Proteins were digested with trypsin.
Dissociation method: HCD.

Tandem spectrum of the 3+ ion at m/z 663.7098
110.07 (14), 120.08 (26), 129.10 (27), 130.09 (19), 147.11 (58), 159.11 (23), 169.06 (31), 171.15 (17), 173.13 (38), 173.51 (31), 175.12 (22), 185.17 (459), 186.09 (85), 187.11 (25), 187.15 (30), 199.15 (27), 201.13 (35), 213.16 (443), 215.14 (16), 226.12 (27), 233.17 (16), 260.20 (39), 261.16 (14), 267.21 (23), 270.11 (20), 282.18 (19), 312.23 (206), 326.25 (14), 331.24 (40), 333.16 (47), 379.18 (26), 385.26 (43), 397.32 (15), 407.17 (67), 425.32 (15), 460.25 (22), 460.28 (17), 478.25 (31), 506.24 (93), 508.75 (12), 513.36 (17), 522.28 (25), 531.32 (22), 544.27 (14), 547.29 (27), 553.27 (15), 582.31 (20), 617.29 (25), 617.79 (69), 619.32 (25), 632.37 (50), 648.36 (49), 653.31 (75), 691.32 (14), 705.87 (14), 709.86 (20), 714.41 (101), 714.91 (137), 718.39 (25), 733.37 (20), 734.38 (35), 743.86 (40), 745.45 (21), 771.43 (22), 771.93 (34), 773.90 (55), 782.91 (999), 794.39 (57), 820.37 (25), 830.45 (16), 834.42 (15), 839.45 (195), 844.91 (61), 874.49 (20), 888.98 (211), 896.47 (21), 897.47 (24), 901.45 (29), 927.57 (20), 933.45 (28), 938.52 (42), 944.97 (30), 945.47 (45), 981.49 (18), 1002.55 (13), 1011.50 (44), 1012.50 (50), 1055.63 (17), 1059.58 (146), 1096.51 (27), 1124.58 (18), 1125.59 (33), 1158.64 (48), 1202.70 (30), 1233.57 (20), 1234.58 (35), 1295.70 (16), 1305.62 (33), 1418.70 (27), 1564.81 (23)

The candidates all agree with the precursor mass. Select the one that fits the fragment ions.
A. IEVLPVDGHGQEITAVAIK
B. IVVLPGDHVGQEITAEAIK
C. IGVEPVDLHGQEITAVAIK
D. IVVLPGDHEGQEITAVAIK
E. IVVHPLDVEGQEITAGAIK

It's B: IVVLPGDHVGQEITAEAIK. How many b and y ions match? 4 for A, 23 for B, 4 for C, 16 for D and 10 for E.

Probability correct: 99%
Fragment assignments: y15++ (782.91) | a2 (185.17) | b2 (213.16) | y17++ (888.98) | b3 (312.23) | y16++ (839.45) | y10 (1059.58) | int PGDHV (506.24) | int PGDH (407.17) | y1 (147.11) | y15-H2O++ (773.90) | y6 (632.37) | y12++ (648.36) | y11 (1158.64) | y18++ (938.52) | y3 (331.24) | y2 (260.20) | y14++ (734.38) | int IT-CO (187.15) | int VV (199.15) | y1-H2O (129.10) | y15 (1564.81) | y5 (531.32) | y7 (745.45) | y8 (874.49) | int PGD (270.11) | y1-NH3 (130.09) | int VV-CO (171.15) | y4 (460.28) | y16-H2O++ (830.45) | y12 (1295.70) | int IT (215.14) | a4 (397.32) | b4 (425.32) | y13++ (705.87) | immonium H (110.07) | y9 (1002.55)
Likely interfering peptide: GQFLNPQFQTDVVKPLR, 3+, precursor 663.04. Ions: y1 (175.12) | b2 (186.09) | b3 (333.16) | y3 (385.26) | y4 (513.36) | y8 (927.57) | y9 (1055.63) | y10 (1202.70)